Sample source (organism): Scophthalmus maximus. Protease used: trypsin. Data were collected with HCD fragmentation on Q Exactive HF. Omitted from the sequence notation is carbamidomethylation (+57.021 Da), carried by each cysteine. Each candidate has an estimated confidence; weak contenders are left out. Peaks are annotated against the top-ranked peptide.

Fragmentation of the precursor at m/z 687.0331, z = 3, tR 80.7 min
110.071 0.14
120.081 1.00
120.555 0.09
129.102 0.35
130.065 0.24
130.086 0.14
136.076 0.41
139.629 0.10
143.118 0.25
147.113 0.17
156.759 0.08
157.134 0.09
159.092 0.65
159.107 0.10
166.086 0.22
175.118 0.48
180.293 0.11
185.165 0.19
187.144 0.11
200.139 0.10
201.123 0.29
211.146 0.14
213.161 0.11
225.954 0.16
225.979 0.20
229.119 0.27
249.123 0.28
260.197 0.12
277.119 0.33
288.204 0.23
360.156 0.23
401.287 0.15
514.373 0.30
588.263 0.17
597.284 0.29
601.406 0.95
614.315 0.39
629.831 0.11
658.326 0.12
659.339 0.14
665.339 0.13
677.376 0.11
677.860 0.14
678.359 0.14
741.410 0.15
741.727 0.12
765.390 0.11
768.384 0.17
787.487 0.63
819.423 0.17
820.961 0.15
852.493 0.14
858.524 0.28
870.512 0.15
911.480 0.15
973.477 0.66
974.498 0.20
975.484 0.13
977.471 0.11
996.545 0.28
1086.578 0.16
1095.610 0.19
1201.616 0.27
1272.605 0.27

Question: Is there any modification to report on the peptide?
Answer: None.

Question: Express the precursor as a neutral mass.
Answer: 2058.077 Da [(m/z − 1.00728) × 3].

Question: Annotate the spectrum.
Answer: 175.118 (y1) | 288.204 (y2) | 401.287 (y3) | 514.373 (y4) | 601.406 (y5) | 787.487 (y6) | 858.524 (y7) | 614.315 (b5) | 973.477 (b8) | 1272.605 (b11) | 597.284 (b5-NH3) | 201.123 (SI internal) | 229.119 (DL internal) | 360.156 (PFD internal) | 120.081 (immonium F) | 159.092 (immonium W)

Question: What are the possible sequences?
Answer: KLEENPFDLDAWSILIR
Assignment confidence: confident, 99%
Also possible: none in contention

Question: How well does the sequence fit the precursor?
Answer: m/z calculated: 687.0335. Resulting error: -0.5 ppm.

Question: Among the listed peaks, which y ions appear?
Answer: y1, y2, y3, y4, y5, y6 and y7.

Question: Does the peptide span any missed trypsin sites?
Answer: 1 left uncut: after K1.

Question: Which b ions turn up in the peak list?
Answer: b5, b8 and b11.